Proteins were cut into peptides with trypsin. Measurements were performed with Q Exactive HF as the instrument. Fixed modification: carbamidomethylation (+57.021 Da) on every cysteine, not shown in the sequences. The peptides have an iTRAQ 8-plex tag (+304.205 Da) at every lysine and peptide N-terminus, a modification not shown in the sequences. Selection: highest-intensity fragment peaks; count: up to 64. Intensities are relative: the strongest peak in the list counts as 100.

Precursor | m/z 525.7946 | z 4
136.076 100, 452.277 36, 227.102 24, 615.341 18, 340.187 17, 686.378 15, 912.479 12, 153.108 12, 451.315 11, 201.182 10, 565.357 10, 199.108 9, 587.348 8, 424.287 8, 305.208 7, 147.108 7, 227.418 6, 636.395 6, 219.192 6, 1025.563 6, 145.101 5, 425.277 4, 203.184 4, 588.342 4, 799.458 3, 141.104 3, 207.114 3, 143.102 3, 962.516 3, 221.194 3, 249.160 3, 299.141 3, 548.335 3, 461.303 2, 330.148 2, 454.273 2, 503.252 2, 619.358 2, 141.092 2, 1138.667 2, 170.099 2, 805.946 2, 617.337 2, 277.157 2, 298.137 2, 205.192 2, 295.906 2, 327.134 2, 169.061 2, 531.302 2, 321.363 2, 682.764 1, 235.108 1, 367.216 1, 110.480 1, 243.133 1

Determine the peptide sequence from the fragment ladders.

With a charge of 4+, the precursor at m/z 525.7946 amounts to 2099.149 Da as a neutral molecule.

y fragments, read from the C-terminus, starting with one water and one proton (19.018):
y1 451.315: +432.297 = K(+304.21)
y2 565.357: +114.042 = N
y3 636.395: +71.038 = A
y4 799.458: +163.063 = Y
y5 962.516: +163.058 = Y
From the final y ion to the whole peptide (MH+): 1137.64 = a gap that this step does not resolve

b ladder, starting at 1.007 for a proton, read from the N-terminus:
b1 452.277: +451.270 = F with the terminal +304.21
b2 615.341: +163.064 = Y
b3 686.378: +71.037 = A
b5 912.479: +226.101 = possibly E + P (order not shown)
b6 1025.563: +113.084 = L/I

Given the precursor mass, the b ion at 1025.563 and the y ion at 962.516 break bonds that are 113.08 apart: L/I

Partial sequence: FYA[226.101]LLYYANK. Mass does not tell L from I, so L stands for either.

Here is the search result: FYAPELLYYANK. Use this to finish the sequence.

226.101 = PE (calculated 226.095)
Peptide mass: 2099.155 Da (calculated).

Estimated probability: 99%
Matched peaks:
  136.076 immonium Y
  452.277 b1
  227.102 PE internal
  615.341 b2
  340.187 PEL internal
  686.378 b3
  912.479 b5
  451.315 y1
  565.357 y2
  199.108 PE-28 internal
  587.348 a2
  424.287 a1
  636.395 y3
  1025.563 b6
  799.458 y4
  962.516 y5
  548.335 y2-17
  619.358 y3-17
  298.137 APE internal
  327.134 YY internal
  235.108 YA internal
  243.133 EL internal